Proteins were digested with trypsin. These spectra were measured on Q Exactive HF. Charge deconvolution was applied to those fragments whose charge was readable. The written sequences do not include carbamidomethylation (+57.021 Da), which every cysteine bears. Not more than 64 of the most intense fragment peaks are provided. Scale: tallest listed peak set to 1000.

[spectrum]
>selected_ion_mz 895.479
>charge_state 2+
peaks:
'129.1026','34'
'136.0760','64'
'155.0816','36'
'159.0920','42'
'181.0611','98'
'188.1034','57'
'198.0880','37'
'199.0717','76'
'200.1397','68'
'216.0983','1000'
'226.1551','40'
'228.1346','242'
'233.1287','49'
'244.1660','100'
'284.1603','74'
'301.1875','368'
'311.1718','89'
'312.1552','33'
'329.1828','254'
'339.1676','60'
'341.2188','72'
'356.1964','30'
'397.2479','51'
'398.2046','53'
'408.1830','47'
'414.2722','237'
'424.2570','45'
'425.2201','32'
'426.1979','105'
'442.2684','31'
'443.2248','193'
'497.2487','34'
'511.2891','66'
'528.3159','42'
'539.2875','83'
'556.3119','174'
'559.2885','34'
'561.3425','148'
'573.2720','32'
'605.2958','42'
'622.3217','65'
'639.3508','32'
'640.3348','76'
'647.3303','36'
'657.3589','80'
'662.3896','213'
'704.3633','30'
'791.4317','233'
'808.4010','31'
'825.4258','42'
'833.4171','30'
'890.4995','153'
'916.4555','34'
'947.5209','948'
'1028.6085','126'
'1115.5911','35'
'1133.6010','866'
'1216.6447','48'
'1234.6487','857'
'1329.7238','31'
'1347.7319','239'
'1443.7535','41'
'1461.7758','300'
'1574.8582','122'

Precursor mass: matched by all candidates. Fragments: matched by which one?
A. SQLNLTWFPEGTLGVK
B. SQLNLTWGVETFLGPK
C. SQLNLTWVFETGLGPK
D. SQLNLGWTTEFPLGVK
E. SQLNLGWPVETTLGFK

B: SQLNLTWGVETFLGPK. b and y ions that find a matching peak: 11 for A, 18 for B, 14 for C, 9 for D and 8 for E.

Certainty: 0.99
Matched peaks:
| m/z | ion |
|---|---|
| 216.0983 | b2 |
| 947.5209 | y9 |
| 1133.6010 | y10 |
| 1234.6487 | y11 |
| 301.1875 | y3 |
| 1461.7758 | y13 |
| 329.1828 | b3 |
| 228.1346 | int(LN) |
| 1347.7319 | y12 |
| 414.2722 | y4 |
| 791.4317 | y7 |
| 662.3896 | y6 |
| 443.2248 | b4 |
| 556.3119 | b5 |
| 890.4995 | y8 |
| 561.3425 | y5 |
| 1574.8582 | y14 |
| 426.1979 | b4-NH3 |
| 244.1660 | y2 |
| 311.1718 | b3-H2O |
| 539.2875 | b5-NH3 |
| 657.3589 | b6 |
| 640.3348 | b6-NH3 |
| 199.0717 | b2-NH3 |
| 284.1603 | y3-NH3 |
| 341.2188 | int(LNL) |
| 200.1397 | int(LN-CO) |
| 188.1034 | a2 |
| 397.2479 | y4-NH3 |
| 1216.6447 | y11-H2O |
| 825.4258 | b7-H2O |
| 159.0920 | Imm-W |
| 528.3159 | a5 |
| 1443.7535 | y13-H2O |
| 226.1551 | y2-H2O |
| 198.0880 | b2-H2O |
| 155.0816 | int(GP) |
| 1115.5911 | y10-H2O |
| 129.1026 | y1-H2O |
| 312.1552 | b3-NH3 |
| 639.3508 | b6-H2O |
| 442.2684 | int(LNLT) |
| 1329.7238 | y12-H2O |
| 356.1964 | int(QLN) |